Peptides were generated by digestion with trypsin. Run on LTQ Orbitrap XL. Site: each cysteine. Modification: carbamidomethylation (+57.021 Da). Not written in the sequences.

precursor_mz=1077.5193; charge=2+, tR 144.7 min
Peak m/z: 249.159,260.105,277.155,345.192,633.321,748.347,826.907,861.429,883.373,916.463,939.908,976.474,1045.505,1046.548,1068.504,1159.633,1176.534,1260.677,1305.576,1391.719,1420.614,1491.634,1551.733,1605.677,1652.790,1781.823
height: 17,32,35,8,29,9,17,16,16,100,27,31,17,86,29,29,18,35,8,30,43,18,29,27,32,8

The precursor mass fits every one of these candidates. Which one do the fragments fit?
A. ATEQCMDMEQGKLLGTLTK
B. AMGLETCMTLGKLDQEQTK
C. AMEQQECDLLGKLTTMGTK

Option B, AMGLETCMTLGKLDQEQTK. Matched b and y ions: 0 for A, 13 for B and 1 for C.

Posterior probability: 99%
Assignments: 1046.548 y9, 1260.677 y11, 1652.790 y14, 260.105 b3, 976.474 y17(2+), 1391.719 y12, 1551.733 y13, 1068.504 parent-H2O(2+), 633.321 y5, 1159.633 y10, 826.907 y14(2+), 861.429 y7, 748.347 y6, 1781.823 y15